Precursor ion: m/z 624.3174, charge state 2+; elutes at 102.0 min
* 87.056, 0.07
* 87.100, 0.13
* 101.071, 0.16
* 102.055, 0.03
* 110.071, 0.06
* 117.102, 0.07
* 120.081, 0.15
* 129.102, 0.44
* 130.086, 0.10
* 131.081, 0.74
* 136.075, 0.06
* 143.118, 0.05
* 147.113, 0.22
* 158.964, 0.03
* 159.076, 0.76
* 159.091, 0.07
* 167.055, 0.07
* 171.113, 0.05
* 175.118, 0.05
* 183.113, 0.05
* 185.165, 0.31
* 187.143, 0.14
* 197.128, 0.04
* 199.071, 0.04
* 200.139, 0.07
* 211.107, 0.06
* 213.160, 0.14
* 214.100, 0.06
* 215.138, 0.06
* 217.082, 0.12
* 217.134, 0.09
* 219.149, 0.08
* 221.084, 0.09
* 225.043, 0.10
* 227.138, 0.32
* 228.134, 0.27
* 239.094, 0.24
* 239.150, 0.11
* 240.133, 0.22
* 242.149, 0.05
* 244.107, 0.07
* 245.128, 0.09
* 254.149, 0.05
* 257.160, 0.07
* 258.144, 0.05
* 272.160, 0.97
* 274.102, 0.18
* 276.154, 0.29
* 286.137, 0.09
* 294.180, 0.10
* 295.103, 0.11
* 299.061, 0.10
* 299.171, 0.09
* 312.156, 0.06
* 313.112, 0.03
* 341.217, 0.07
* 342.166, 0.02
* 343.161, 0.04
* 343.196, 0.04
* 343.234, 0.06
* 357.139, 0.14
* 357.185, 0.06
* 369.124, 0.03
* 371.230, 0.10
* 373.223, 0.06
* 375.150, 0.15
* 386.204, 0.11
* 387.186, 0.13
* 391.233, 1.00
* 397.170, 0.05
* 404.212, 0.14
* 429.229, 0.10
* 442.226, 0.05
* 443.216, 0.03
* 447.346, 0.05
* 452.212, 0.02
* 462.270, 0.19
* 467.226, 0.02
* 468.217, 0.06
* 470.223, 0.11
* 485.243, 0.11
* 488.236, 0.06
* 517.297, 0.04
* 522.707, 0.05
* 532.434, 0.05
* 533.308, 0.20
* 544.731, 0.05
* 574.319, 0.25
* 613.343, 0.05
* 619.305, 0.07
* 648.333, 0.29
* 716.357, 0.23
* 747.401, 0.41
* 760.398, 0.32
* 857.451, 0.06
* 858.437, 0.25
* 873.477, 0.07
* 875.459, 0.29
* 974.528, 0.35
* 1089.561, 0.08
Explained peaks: 276.154 [y2]; 404.212 [y3]; 517.297 [y4]; 574.319 [y5]; 760.398 [y6]; 873.477 [y7]; 974.528 [y8]; 1089.561 [y9]; 159.076 [b2]; 274.102 [b3]; 375.150 [b4]; 488.236 [b5]; 258.144 [y2-H2O]; 386.204 [y3-H2O]; 387.186 [y3-NH3]; 357.139 [b4-H2O]; 470.223 [b5-H2O]; 131.081 [a2]; 299.171 [GIQ internal]; 101.071 [Q immonium]; 102.055 [E immonium]; 159.091 [W immonium]
Proposed peptide: SADTLWGIQKE (prob. 99%)
PTMs: none
Elemental formula: C55H86N14O19
Calculated mass: 1246.6194 Da
Mass error: +0.7 ppm
Intensity explained: 30%
Bond coverage: 8 of 10
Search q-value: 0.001
Specificity: one end was not made by the enzyme

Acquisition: Peptides were generated by digestion with trypsin. Instrument and fragmentation method: Q Exactive, HCD.